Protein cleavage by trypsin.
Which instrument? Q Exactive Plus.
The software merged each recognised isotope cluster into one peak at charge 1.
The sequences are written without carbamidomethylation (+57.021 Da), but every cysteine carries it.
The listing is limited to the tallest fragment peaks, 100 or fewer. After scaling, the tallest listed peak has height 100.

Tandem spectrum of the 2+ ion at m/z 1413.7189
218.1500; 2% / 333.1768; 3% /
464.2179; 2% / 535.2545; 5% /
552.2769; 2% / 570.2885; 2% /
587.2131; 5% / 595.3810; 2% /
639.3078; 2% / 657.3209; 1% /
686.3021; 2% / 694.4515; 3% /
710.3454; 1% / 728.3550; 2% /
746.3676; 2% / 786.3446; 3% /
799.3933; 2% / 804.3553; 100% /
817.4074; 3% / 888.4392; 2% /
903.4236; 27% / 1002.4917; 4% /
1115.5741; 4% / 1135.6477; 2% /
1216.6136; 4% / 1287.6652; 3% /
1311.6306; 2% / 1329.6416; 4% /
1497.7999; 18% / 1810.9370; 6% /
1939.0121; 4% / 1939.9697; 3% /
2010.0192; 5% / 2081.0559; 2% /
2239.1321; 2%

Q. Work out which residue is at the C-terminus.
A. It is lysine (K).

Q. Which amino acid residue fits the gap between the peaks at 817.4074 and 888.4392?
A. Spacing 71.0318 -> alanine (A), residue mass 71.0371.

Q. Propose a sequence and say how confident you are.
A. ALASSSASAAAGAGQQPLATLVVPGDAMDAK - 0.99

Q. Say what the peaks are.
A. {"y2 +AK": 218.15, "y3 +D": 333.18, "y4 +M": 464.22, "y5 +A": 535.25, "y8 +PGD": 804.36, "y9 +V": 903.42, "y10 +V": 1002.49, "y11 +L": 1115.57, "y12 +T": 1216.61, "y13 +A": 1287.67, "y15 +PL": 1497.80, "y18 +GQQ": 1810.94, "y20 +GA": 1939.01, "y21 +A": 2010.02, "y22 +A": 2081.06, "y24 +SA": 2239.13, "b9": 746.37, "b10 +A": 817.41, "b11 +A": 888.44, "b16": 1329.64, "y8-H2O": 786.34, "b7-H2O": 570.29, "b8-H2O": 657.32, "b9-H2O": 728.36, "b10-H2O": 799.39, "b16-H2O": 1311.63, "int. PGDAMD": 587.21, "int. PLATLV": 595.38}

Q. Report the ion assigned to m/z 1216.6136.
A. At m/z 1216.6136: y12, corresponding to the last 12 residues (TLVVPGDAMDAK), charge 1+.

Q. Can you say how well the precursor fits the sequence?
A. +0.1 ppm, based on a calculated m/z of 1413.7187.

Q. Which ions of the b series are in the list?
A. b9, b10, b11 and b16.